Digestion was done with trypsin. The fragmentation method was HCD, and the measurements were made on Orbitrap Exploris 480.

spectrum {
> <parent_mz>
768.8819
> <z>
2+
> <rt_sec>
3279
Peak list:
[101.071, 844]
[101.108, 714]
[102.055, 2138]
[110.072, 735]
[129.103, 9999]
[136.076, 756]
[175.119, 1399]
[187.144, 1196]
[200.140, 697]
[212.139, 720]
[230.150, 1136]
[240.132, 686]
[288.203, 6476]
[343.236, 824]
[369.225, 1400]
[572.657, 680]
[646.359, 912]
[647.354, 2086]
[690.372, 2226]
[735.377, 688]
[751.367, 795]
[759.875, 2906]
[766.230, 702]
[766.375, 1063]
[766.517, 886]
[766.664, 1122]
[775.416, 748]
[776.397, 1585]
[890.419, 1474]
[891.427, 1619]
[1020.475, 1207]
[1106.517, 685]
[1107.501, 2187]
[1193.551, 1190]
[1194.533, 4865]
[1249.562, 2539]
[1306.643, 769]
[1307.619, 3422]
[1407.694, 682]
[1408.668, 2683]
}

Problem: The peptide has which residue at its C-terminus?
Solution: Arginine, symbol R.

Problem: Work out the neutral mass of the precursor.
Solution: 1535.749 Da, obtained as 2 × (m/z − 1.00728).

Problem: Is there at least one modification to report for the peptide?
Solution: Yes, the peptide bears deamidation on N11.

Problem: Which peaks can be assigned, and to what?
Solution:
m/z 175.119: y1+
m/z 288.203: y2+
m/z 647.354: y5+
m/z 776.397: y6+
m/z 891.427: y7+
m/z 1020.475: y8+
m/z 1107.501: y9+
m/z 1194.533: y10+
m/z 1307.619: y11+
m/z 1408.668: y12+
m/z 230.150: b2+
m/z 343.236: b3+
m/z 890.419: b8+
m/z 1249.562: b11+
m/z 212.139: b2-H2O+
m/z 101.108: a1+
m/z 759.875: parent-H2O++
m/z 102.055: immonium E

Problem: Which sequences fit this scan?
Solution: KTISSEDEPFN[Deamidated]LR
Conf.: confident
Close rivals: none in contention

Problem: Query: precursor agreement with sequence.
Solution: Error in ppm: +1.6 (calculated m/z 768.8807).

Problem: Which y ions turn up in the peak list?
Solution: y1, y2, y5, y6, y7, y8, y9, y10, y11 and y12.

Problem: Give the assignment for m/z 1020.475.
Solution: The m/z 1020.475 peak is y8+, meaning the last 8 residues (EDEPFNLR), charge 1+.